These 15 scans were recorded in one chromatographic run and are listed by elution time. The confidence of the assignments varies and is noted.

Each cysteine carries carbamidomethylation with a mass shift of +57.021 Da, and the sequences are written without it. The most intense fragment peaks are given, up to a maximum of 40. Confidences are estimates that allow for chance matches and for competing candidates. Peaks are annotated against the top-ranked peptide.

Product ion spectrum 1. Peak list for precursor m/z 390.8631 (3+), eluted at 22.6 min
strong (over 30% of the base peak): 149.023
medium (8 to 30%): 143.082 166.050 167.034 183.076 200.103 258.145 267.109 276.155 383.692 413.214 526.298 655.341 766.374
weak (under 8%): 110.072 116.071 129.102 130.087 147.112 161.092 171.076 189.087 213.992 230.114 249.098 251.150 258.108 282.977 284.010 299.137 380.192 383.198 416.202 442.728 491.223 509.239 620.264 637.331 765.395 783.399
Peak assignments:
y1	147.112
y2	276.155
y3	413.214
y4	526.298
y5	655.341
y6	783.399
y7++	442.728
b2	200.103
y1-H2O	129.102
y1-NH3	130.087
y2-H2O	258.145
y5-H2O	637.331
y6-H2O	765.395
y6-NH3	766.374
y6-H2O++	383.198
y6-NH3++	383.692
b2-NH3	183.076
int. ST-CO	161.092
int. ST-H2O	171.076
int. ST	189.087
int. TQ	230.114
int. HE-H2O	249.098
int. IH	251.150
int. QE	258.108
int. HE	267.109
int. EIH	380.192
int. EIHE	509.239
immonium H	110.072
Suggested sequence: AQSTQEIHEK
Confidence in the match: near certain, 99%
Precursor mass error: -0.2 ppm; Cleavages seen: 8 of 9

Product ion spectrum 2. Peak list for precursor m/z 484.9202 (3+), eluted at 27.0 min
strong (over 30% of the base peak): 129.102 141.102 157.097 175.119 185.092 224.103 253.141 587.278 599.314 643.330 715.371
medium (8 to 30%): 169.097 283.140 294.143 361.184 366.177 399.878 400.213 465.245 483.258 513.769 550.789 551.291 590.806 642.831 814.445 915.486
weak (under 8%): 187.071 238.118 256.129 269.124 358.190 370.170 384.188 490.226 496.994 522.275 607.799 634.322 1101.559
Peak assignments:
y1	175.119
y3	361.184
y4	490.226
y5	587.278
y5++	294.143
y6	715.371
y6++	358.190
y7	814.445
y8	915.486
y9++	522.275
y10++	550.789
y11++	599.314
y11+++	399.878
y12++	642.831
b2	169.097
b3	256.129
y9-NH3++	513.769
y11-NH3++	590.806
y12-NH3++	634.322
b3-H2O	238.118
a2	141.102
int. PS-CO	157.097
int. PS	185.092
int. AD	187.071
int. PGQ	283.140
int. SPGQ	370.170
int. PGQT	384.188
int. PGQTV	483.258
y11+++ M+1	400.213
y12++ M+1	643.330
Suggested sequence: APSPGQTVKPEADR
Confidence in the match: near certain, 99%
Precursor mass error: +1.3 ppm; Cleavages seen: 11 of 13

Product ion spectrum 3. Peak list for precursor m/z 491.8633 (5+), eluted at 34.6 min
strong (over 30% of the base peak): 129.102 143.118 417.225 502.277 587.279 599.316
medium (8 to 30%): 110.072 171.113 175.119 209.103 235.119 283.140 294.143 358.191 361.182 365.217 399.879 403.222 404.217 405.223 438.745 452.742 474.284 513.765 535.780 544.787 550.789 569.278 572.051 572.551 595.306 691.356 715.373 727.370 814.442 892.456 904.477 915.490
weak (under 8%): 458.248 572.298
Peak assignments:
y1	175.119
y3	361.182
y5	587.279
y5++	294.143
y6	715.373
y6++	358.191
y7	814.442
y8	915.490
y8++	458.248
y10++	550.789
y11++	599.316
y11+++	399.879
y13++	691.356
y17++	892.456
y17+++	595.306
b2	171.113
b4	365.217
b10++	502.277
y9-NH3++	513.765
a2	143.118
int. AH	209.103
int. HP	235.119
int. PGQ	283.140
int. PVAH	405.223
immonium H	110.072
Suggested sequence: GLPPVAHPPHAPSPGQTVKPEADR
Confidence in the match: near certain, 99%
Precursor mass error: +1.4 ppm; Cleavages seen: 13 of 23

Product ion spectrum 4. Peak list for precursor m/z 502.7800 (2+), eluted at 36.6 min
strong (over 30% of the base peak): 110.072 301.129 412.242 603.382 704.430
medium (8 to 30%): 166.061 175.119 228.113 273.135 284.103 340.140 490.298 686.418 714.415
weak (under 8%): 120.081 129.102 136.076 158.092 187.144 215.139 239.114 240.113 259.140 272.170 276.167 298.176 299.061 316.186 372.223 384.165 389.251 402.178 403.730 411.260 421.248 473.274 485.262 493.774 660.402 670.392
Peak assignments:
y1	175.119
y2	276.167
y3	389.251
y4	490.298
y5	603.382
y6	704.430
y7++	421.248
b2	301.129
b3	402.178
y1-NH3	158.092
y2-NH3	259.140
y3-NH3	372.223
y4-NH3	473.274
y6-H2O	686.418
y7-H2O++	412.242
b3-H2O	384.165
a2	273.135
precursor-H2O++	493.774
int. TI-CO	187.144
int. TI	215.139
int. HT	239.114
int. TIT-H2O	298.176
int. TIT	316.186
immonium H	110.072
immonium Y	136.076
Suggested sequence: YHTITLTR
Confidence in the match: near certain, 99%
Precursor mass error: +0.4 ppm; Cleavages seen: 7 of 7

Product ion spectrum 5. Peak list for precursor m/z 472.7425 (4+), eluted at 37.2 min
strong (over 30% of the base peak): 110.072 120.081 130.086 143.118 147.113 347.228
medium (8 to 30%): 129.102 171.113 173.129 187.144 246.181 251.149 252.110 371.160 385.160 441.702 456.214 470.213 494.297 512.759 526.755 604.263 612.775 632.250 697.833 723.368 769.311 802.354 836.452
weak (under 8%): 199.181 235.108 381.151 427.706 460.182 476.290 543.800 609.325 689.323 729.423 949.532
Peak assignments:
y1	147.113
y2	246.181
y3	347.228
y4	494.297
y5	609.325
y6	723.368
y7	836.452
y8	949.532
y9++	543.800
b2	171.113
b7	802.354
b8++	470.213
b9++	526.755
b12++	697.833
y1-H2O	129.102
y1-NH3	130.086
y4-H2O	476.290
b12-NH3++	689.323
a2	143.118
int. HL	251.149
int. HN	252.110
int. NEH	381.151
immonium H	110.072
immonium F	120.081
Suggested sequence: GLNEHNHHLINDFTVK
Confidence in the match: near certain, 99%
Precursor mass error: +1.1 ppm; Cleavages seen: 10 of 15

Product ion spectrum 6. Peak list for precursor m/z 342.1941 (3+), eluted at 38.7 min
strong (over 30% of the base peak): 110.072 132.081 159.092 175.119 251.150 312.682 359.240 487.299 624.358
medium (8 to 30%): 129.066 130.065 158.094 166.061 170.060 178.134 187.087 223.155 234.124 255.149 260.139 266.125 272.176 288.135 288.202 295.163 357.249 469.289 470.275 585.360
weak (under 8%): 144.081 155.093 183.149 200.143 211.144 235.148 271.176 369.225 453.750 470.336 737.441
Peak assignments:
y1	175.119
y2	288.202
y3	359.240
y4	487.299
y5	624.358
y5++	312.682
y6	737.441
y6++	369.225
b2	288.135
y1-NH3	158.094
y2-NH3	271.176
y4-H2O	469.289
y4-NH3	470.275
y7-NH3++	453.750
a2	260.139
int. LH-CO	223.155
int. LH	251.150
int. HQ	266.125
immonium H	110.072
immonium W	159.092
Suggested sequence: TWLHQALR
Confidence in the match: near certain, 99%
Precursor mass error: -0.9 ppm; Cleavages seen: 6 of 7

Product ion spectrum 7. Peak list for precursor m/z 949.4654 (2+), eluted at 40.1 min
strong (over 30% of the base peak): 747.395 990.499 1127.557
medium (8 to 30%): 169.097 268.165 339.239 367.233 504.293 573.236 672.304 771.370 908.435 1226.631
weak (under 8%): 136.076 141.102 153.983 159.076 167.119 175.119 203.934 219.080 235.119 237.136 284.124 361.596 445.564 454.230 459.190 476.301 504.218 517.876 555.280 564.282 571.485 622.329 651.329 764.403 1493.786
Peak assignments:
y1	175.119
y6	651.329
y7	764.403
y9	990.499
y10	1127.557
y10++	564.282
y11	1226.631
y14	1493.786
y14++	747.395
b2	159.076
b6	573.236
b7	672.304
b8	771.370
b9	908.435
y10-H2O++	555.280
int. PA-CO	141.102
int. PA	169.097
int. SM	219.080
int. HP	235.119
int. VH	237.136
int. PAV	268.165
int. DPA	284.124
int. PAVV	367.233
int. PELN	454.230
int. PAVVH	504.293
immonium Y	136.076
Suggested sequence: ASMDPAVVHPELNGAAYR
Confidence in the match: near certain, 99%
Precursor mass error: +0.5 ppm; Cleavages seen: 9 of 17

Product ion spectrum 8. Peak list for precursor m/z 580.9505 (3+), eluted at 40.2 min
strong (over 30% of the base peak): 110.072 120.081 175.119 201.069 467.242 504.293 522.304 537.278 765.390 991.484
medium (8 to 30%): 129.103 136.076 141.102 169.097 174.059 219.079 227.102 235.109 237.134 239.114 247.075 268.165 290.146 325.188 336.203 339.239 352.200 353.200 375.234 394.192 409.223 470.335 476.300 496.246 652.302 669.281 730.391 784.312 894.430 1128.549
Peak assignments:
y1	175.119
y3	409.223
y5	537.278
y6	652.302
y7	765.390
y8	894.430
y9	991.484
y9++	496.246
y10	1128.549
b2	247.075
a2	219.079
int. PA-CO	141.102
int. PA	169.097
int. PE	227.102
int. AY	235.109
int. VH	237.134
int. PAV	268.165
int. VVH	336.203
int. PAVVH	504.293
immonium H	110.072
immonium Y	136.076
Suggested sequence: MDPAVVHPELN[Deamidated]GAAYR
Confidence in the match: near certain, 99%
Precursor mass error: -0.2 ppm; Cleavages seen: 9 of 15

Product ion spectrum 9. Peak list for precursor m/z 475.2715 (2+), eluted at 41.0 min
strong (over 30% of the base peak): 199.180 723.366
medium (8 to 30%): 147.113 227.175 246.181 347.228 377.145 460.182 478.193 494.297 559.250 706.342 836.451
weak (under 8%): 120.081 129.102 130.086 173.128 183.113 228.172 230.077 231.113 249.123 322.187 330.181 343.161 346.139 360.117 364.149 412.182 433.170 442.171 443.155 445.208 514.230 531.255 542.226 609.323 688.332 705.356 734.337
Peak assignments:
y1	147.113
y2	246.181
y3	347.228
y4	494.297
y5	609.323
y6	723.366
y7	836.451
b2	227.175
y1-H2O	129.102
y1-NH3	130.086
y2-H2O	228.172
y6-H2O	705.356
y6-NH3	706.342
a2	199.180
int. ND	230.077
int. FT-H2O	231.113
int. FT	249.123
int. IND	343.161
int. DFT-H2O	346.139
int. DFT	364.149
int. NDF	377.145
int. NDFT	478.193
immonium F	120.081
Suggested sequence: LINDFTVK
Confidence in the match: near certain, 99%
Precursor mass error: +0.4 ppm; Cleavages seen: 7 of 7

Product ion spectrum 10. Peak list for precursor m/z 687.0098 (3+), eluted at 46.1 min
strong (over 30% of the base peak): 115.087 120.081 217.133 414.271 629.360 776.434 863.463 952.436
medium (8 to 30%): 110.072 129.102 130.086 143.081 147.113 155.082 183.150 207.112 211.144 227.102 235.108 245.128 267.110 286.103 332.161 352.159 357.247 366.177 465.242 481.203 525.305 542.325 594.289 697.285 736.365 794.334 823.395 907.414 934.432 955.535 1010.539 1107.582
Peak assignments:
y1	147.113
y3	357.247
y4	414.271
y5	542.325
y6	629.360
y7	776.434
y8	863.463
y9	1010.539
y10	1107.582
b2	143.081
b7	736.365
b8	823.395
b9	952.436
y1-H2O	129.102
y1-NH3	130.086
y5-NH3	525.305
b9-H2O	934.432
a2	115.087
int. GP	155.082
int. PL-CO	183.150
int. FS-CO	207.112
int. PL	211.144
int. PF-CO	217.133
int. EP	227.102
int. FS	235.108
int. PF	245.128
int. HE	267.110
int. PFS	332.161
int. DVH	352.159
int. VHE	366.177
int. LDVH	465.242
int. DVHE	481.203
immonium H	110.072
immonium F	120.081
Suggested sequence: AALDVHESEPFSFSQGPLK
Confidence in the match: near certain, 99%
Precursor mass error: +0.8 ppm; Cleavages seen: 12 of 18

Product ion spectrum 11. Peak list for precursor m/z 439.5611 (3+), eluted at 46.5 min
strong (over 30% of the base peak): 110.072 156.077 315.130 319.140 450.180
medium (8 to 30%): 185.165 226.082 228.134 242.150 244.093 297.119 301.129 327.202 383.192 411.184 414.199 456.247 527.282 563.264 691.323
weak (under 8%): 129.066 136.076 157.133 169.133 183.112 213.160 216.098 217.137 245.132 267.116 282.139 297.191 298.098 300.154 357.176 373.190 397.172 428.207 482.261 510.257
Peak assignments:
y1	156.077
y2	319.140
y3	450.180
y4	563.264
y4++	282.139
y6	691.323
b2	213.160
b3	327.202
b4	456.247
b5	527.282
y2-H2O	301.129
b5-NH3	510.257
a2	185.165
int. GA	129.066
int. NE-CO	216.098
int. LM-CO	217.137
int. NE-H2O	226.082
int. LN	228.134
int. GAL	242.150
int. NE	244.093
int. LM	245.132
int. NEA-H2O	297.119
int. EAV	300.154
int. NEA	315.130
int. LNE	357.176
int. GALM	373.190
int. NEAV	414.199
immonium H	110.072
immonium Y	136.076
Suggested sequence: VLNEAVGALMYH
Confidence in the match: near certain, 99%
Precursor mass error: +1.5 ppm; Cleavages seen: 9 of 11

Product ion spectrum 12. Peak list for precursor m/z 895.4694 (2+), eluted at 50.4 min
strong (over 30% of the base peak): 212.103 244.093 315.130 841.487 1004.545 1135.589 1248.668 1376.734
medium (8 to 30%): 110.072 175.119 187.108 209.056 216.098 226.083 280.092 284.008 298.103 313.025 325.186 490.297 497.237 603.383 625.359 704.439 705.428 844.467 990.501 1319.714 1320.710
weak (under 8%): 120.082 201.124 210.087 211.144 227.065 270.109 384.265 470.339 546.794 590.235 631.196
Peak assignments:
y1	175.119
y4	490.297
y5	603.383
y6	704.439
y7	841.487
y8	1004.545
y9	1135.589
y10	1248.668
y11	1319.714
y12	1376.734
b2	244.093
b3	315.130
b2-H2O	226.083
b2-NH3	227.065
b3-NH3	298.103
a2	216.098
immonium H	110.072
y11 M+1	1320.710
Suggested sequence: NEAVGALMYHTITLTR
Confidence in the match: near certain, 99%
Precursor mass error: +2.8 ppm; Cleavages seen: 12 of 15

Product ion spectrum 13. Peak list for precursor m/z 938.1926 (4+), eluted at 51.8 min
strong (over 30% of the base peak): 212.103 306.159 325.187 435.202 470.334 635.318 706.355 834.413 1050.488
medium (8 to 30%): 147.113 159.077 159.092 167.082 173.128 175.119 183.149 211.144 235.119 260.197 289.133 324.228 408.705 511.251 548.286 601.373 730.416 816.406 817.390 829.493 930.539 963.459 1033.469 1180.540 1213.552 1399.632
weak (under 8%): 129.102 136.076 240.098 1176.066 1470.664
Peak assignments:
y1	175.119
y2	306.159
y3	435.202
y4	548.286
y5	635.318
y6	706.355
y7	834.413
y8	963.459
y9	1050.488
y10	1213.552
y11	1399.632
y12	1470.664
y2-NH3	289.133
y7-H2O	816.406
y7-NH3	817.390
y7-H2O++	408.705
y9-NH3	1033.469
y20-H2O++	1180.540
int. AS	159.077
int. PL-CO	183.149
int. PL	211.144
int. PH	235.119
immonium Y	136.076
immonium W	159.092
Suggested sequence: PFSFSQGPLKDAPN[Deamidated]LICTPHAAWYSEQASIEMR
Confidence in the match: toss-up, 50%
Lower-ranked matches: PFSFSQ[Deamidated]GPLKDAPNLICTPHAAWYSEQASIEMR (long shot, 25%); PFSFSQGPLKDAPNLICTPHAAWYSEQASIEMR isolated at M+1 (long shot, 10%)

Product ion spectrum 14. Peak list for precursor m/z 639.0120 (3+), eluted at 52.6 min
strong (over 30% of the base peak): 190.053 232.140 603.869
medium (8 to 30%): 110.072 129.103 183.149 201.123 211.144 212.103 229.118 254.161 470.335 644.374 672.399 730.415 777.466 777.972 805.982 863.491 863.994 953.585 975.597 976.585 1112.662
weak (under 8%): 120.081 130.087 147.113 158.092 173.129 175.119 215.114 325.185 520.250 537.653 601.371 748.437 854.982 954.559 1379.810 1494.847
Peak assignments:
y1	175.119
y2	232.140
y6	644.374
y9	953.585
y11++	603.869
y12++	672.399
y14++	777.466
y15++	805.982
y15+++	537.653
y1-NH3	158.092
y2-NH3	215.114
int. PL-CO	183.149
int. LD-CO	201.123
int. PL	211.144
int. LD	229.118
int. PR	254.161
immonium H	110.072
y14++ M+1	777.972
Suggested sequence: [Carbamyl]-M[Oxidation]NGPLHPRPLVALLDGR
Confidence in the match: very likely, 90%
Precursor mass error: -6.1 ppm; Cleavages seen: 8 of 16

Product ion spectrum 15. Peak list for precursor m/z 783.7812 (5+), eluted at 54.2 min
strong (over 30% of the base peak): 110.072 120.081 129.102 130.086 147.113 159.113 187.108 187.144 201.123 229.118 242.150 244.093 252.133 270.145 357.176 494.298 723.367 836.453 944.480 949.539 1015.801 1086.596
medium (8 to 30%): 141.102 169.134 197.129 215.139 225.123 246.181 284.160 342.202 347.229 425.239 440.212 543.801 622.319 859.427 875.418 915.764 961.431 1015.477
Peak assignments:
y1	147.113
y2	246.181
y3	347.229
y4	494.298
y6	723.367
y7	836.453
y8	949.539
y9	1086.596
y9++	543.801
y14++	859.427
y16++	944.480
y1-H2O	129.102
y1-NH3	130.086
y17-H2O++	1015.477
b3-H2O	284.160
int. TL-CO	187.144
int. TL-H2O	197.129
int. VT	201.123
int. TL	215.139
int. DL	229.118
int. LQ	242.150
int. QD	244.093
int. DLL	342.202
int. LQD	357.176
immonium H	110.072
immonium F	120.081
Suggested sequence: STLQDLLFHSDCVTLHCGLNEHNHHLINDFTVK
Confidence in the match: very likely, 90%
Precursor mass error: +1.7 ppm; Cleavages seen: 10 of 32

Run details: Sample from Homo sapiens. The technique used to fragment the peptides was HCD.